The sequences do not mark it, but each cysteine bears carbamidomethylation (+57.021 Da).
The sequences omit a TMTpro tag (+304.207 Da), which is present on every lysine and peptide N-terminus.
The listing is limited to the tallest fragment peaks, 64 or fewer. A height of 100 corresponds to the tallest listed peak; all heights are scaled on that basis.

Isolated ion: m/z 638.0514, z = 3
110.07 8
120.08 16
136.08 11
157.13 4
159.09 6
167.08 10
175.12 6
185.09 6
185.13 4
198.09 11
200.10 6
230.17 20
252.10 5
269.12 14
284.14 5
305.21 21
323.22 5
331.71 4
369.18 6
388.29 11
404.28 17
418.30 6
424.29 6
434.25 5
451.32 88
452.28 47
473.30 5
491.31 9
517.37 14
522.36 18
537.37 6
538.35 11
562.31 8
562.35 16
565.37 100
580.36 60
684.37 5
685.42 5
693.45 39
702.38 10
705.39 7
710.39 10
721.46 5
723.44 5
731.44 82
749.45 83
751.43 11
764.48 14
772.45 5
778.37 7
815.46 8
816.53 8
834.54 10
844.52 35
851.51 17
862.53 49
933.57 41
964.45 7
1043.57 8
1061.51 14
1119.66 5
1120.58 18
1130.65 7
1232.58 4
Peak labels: 451.32 is y1; 580.36 is y2; 693.45 is y3; 764.48 is y4; 851.51 is y5; 452.28 is b1; 565.37 is b2; 749.45 is b4; 862.53 is b5; 933.57 is b6; 562.35 is y2-H2O; 731.44 is b4-H2O; 844.52 is b5-H2O; 1130.65 is b8-H2O; 424.29 is a1; 537.37 is a2; 721.46 is a4; 834.54 is a5; 157.13 is internal LA-CO; 167.08 is internal PS-H2O; 185.09 is internal PS; 185.13 is internal LA; 200.10 is internal AQ; 120.08 is F immonium; 305.21 is intact tag
Candidate: FLPSLAQSALEK
Conf.: firm
PTMs: only the fixed ones
Elemental formula: C76[13C]14H148N16[15N]4O24
Precursor mass error: -0.1 ppm
Intensity explained: 69%
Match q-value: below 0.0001
Protein match: von Willebrand factor A domain-containing protein 8 (Vwa8, Q8CC88)
Precursor neutral mass: 1911.132 Da

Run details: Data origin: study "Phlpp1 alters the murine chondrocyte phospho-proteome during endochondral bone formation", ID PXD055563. In terms of species, the sample is from Mus musculus. Conditions of this sample: material: chondrocytes; extract: total protein (unenriched); fraction: 09. Digested with trypsin. Acquisition was done on Orbitrap Fusion Lumos.